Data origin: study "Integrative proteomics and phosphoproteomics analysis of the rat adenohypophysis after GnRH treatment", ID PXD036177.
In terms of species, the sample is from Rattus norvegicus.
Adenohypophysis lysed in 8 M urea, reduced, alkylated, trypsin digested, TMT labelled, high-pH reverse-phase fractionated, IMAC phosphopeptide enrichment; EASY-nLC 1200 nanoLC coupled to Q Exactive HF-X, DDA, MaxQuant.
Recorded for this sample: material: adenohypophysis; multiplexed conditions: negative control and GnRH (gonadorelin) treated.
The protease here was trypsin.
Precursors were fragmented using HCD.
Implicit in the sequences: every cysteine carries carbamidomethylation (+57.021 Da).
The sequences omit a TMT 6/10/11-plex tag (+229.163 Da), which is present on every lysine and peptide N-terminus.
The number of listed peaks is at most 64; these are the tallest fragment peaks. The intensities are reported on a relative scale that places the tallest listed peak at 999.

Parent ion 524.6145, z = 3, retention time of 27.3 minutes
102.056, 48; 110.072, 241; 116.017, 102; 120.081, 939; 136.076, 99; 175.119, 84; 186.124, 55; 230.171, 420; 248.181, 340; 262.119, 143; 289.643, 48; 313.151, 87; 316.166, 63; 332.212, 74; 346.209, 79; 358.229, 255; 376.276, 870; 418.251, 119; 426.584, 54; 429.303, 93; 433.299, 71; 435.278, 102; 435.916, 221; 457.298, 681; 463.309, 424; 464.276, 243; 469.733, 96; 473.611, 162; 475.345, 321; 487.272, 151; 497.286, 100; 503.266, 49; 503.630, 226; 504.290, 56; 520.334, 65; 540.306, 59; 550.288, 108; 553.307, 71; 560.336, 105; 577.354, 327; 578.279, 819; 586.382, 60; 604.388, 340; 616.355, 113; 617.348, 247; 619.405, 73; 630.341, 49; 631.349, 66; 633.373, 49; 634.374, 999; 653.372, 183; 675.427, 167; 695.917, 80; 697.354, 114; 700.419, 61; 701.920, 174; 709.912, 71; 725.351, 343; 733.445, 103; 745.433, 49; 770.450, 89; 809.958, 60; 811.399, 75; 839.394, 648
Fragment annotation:
ion	m/z
y1	376.276
y2	463.309
y3	577.354
y4	634.374
y5	733.445
b2	418.251
b3	578.279
b4	725.351
b5	839.394
y4-NH3	617.348
a3	550.288
a4	697.354
a5	811.399
internal FN	262.119
imm(F)	120.081
whole tag	230.171
First choice: TSCFNVGNSK
Match confidence: near certain
Mods: only the fixed ones
Elemental formula: C61[13C]8H112N16[15N]2O21S
Monoisotopic mass: 1570.8179 Da
Precursor error: +2.4 ppm
Explained intensity: 52%
Cleavages seen: 8 of 9
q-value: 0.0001
Order not fixed by the main ion series: T1-S2